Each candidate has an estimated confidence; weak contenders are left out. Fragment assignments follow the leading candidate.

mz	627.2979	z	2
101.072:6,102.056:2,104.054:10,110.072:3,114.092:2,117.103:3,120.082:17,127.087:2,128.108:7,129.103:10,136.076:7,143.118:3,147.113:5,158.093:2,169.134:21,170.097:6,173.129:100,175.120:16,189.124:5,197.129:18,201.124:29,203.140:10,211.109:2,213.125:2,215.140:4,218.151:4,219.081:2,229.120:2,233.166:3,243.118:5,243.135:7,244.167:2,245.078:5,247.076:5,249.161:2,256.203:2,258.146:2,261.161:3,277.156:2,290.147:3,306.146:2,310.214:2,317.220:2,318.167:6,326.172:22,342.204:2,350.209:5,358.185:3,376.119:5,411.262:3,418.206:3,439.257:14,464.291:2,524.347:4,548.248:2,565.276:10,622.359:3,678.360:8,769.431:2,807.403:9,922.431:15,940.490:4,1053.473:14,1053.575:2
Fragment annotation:
173.129 → a(2)
201.124 → b(2)
120.082 → imm F
175.120 → y(1)
922.431 → y(7)
1053.473 → y(8)
565.276 → y(4)
104.054 → imm M
807.403 → y(6)
678.360 → y(5)
243.135 → internal EL
101.072 → imm Q
245.078 → internal DE
376.119 → internal MDE
247.076 → internal MD
215.140 → internal EL-CO
418.206 → y(3)
290.147 → y(2)
261.161 → internal LF
233.166 → internal LF-CO
102.056 → imm E
158.093 → y(1)-NH3
219.081 → internal MD-CO
548.248 → y(4)-NH3
Match: SIMDELFQDR (confidence 99%)
PTMs: none | Elemental formula: C53H84N14O19S | Precursor mass error: +4.4 ppm | Species: Equus caballus | Observed mass: 1252.581 Da | Order not shown by the fragments: S1-I2

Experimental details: Species of origin: Equus caballus. Experimental condition: material: synovial fluid; extract: ProteoMiner depleted. Cleaved with trypsin. MS used: Q Exactive.